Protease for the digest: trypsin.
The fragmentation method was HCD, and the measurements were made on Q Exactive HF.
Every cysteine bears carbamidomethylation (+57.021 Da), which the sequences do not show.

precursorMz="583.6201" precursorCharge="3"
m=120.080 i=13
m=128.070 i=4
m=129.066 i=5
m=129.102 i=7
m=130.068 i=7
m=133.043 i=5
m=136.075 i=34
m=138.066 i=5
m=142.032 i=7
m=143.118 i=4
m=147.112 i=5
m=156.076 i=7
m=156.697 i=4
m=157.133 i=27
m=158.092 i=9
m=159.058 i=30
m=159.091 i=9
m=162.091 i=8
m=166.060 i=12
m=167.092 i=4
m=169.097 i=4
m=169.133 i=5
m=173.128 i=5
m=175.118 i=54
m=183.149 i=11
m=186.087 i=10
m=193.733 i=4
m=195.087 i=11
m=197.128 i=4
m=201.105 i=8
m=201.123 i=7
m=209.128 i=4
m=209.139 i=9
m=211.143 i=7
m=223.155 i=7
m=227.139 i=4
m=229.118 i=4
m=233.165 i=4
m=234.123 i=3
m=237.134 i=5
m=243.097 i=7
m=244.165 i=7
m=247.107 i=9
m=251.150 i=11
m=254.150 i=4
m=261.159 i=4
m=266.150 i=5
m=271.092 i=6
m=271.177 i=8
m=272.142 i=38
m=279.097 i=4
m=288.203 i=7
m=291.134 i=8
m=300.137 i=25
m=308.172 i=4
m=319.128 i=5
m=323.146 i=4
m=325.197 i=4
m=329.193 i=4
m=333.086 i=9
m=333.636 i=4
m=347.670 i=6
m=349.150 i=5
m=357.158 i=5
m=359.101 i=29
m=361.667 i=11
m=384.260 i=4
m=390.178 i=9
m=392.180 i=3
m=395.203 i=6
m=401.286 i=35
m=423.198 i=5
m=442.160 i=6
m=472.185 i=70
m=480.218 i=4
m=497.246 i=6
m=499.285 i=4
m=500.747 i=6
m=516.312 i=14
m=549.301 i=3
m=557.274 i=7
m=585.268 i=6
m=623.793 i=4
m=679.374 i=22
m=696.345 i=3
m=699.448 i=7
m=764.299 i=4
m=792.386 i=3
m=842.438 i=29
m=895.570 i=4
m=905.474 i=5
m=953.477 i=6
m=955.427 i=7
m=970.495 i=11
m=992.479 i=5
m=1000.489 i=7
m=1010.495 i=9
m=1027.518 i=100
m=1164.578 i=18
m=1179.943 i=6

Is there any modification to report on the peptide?
Yes, list an acetaldehyde adduct on the N-terminus.

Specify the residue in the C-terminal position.
R (arginine).

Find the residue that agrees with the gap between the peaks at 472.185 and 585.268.
The interval measures 113.083 and matches leucine or isoleucine (L/I), residue mass 113.084.

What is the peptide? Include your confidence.
1. [Delta:H(2)C(2)]-ICGDIHGQYYDLLR: 0.90

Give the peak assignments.
mz,ion
133.043,imm C(cam)
136.075,imm Y
158.092,y1-NH3
167.092,internal HG-CO
175.118,y1
186.087,internal GQ
195.087,internal HG
201.123,internal DI-CO
223.155,internal IH-CO
229.118,internal DI
251.150,internal IH
271.177,y2-NH3
272.142,a2
279.097,internal YD
288.203,y2
300.137,b2
308.172,internal IHG
323.146,internal HGQ
333.086,internal CGD
349.150,internal GQY
357.158,b3
361.667,b6²⁺
384.260,y3-NH3
390.178,b7²⁺
392.180,internal YDL
401.286,y3
423.198,internal GDIH
442.160,internal YYD
472.185,b4
499.285,y4-NH3
516.312,y4
557.274,a5
585.268,b5
679.374,y5
842.438,y6
953.477,y7-NH3
970.495,y7
1010.495,y8-NH3
1027.518,y8
1164.578,y9

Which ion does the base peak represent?
m/z 1027.518: y8, the last 8 residues (GQYYDLLR), charge 1+.

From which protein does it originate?
Serine/threonine-protein phosphatase PP1-alpha catalytic subunit (PPP1CA, P62136), residues 61 to 74 (other genes whose proteins hold it: 1).

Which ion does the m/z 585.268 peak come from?
The peak at m/z 585.268 comes from b5, that is, the first 5 residues (ICGDI), charge 1+.

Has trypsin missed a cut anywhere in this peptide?
The peptide contains none.